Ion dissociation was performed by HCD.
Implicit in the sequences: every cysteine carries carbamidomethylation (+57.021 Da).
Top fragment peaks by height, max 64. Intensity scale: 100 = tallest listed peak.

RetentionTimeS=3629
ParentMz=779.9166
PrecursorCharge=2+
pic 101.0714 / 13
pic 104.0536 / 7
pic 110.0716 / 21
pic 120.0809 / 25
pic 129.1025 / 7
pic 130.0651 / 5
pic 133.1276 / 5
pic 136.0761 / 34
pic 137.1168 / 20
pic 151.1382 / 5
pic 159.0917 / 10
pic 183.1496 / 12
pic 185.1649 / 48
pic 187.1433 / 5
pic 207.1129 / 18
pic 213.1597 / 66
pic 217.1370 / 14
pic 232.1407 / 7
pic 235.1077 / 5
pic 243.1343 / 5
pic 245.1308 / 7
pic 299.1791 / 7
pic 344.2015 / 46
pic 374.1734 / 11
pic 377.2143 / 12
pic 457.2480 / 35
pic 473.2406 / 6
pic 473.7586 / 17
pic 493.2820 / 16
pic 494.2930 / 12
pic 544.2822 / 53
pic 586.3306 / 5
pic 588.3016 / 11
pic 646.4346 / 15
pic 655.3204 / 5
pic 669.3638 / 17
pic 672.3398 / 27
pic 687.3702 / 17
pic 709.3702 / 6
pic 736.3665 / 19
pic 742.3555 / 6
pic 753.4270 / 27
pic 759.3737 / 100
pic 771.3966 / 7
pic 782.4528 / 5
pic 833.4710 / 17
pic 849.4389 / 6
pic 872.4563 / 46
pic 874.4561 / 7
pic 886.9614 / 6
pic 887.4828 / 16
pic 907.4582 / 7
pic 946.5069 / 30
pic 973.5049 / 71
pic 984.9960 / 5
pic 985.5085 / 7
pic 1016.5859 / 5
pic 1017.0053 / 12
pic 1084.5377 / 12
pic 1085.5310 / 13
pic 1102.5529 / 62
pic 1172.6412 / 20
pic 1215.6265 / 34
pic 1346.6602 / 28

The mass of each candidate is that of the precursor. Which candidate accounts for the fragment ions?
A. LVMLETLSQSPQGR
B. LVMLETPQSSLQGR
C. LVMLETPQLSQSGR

Answer A: LVMLETLSQSPQGR.

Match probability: 99%
Fragment assignments:
232.14	y2
457.25	y4
544.28	y5
672.34	y6
759.37	y7
872.46	y8
973.50	y9
1102.55	y10
1215.63	y11
1346.66	y12
213.16	b2
344.20	b3
586.33	b5
687.37	b6
887.48	b8
655.32	y6-NH3
742.36	y7-NH3
1084.54	y10-H2O
1085.53	y10-NH3
669.36	b6-H2O
782.45	b7-H2O
185.16	a2
771.40	precursor-NH3 2+
217.14	int. ML-CO
243.13	int. LE
245.13	int. ML
374.17	int. MLE
473.24	int. VMLE
101.07	imm. Q
104.05	imm. M